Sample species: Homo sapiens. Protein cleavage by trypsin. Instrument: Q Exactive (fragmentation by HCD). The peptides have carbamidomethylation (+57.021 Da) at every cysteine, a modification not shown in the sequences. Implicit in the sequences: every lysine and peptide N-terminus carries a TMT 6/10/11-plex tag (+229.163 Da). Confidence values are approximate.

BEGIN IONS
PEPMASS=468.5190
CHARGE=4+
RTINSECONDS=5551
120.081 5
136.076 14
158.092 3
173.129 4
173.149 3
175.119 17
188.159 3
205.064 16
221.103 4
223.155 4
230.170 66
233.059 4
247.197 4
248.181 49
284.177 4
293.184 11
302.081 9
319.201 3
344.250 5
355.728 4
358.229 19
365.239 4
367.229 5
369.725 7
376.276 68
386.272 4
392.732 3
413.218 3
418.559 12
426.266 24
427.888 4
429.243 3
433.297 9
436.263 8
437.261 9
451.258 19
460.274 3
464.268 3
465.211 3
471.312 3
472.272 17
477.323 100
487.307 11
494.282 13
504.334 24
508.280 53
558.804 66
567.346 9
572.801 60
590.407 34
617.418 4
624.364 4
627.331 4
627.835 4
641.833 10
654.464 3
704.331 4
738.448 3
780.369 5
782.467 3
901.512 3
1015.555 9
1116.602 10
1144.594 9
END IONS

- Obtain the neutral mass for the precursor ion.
  1870.047 Da = 4 × (m/z − 1.00728).

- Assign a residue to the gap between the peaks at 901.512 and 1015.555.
  Observed difference: 114.043. Matching residue: asparagine (N). Residue mass: 114.043.

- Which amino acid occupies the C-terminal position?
  Lysine, K.

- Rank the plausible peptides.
  RGPPTYNEHITK 99%

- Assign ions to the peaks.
  imm Y	136.076
tag ion	230.170
b4++	319.201
y4-NH3++	355.728
b5++	369.725
y1+	376.276
b1+	386.272
b2-NH3+	426.266
b9+++	427.888
b6++	451.258
prec-NH3++++	464.268
y2+	477.323
b7++	508.280
y7-NH3++	558.804
b8++	572.801
y3+	590.407
b5+	738.448
b6+	901.512
b7+	1015.555
y7-NH3+	1116.602
b8+	1144.594

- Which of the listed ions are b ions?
  b1, b4, b5, b6, b7, b8 and b9.

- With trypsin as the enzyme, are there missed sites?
  1 (after R1).

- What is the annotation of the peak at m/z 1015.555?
  The ion b7+ gives the peak at m/z 1015.555; it corresponds to the first 7 residues (RGPPTYN), charge 1+.

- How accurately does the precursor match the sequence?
  The calculated value is m/z 468.5189, and the resulting error is +0.1 ppm.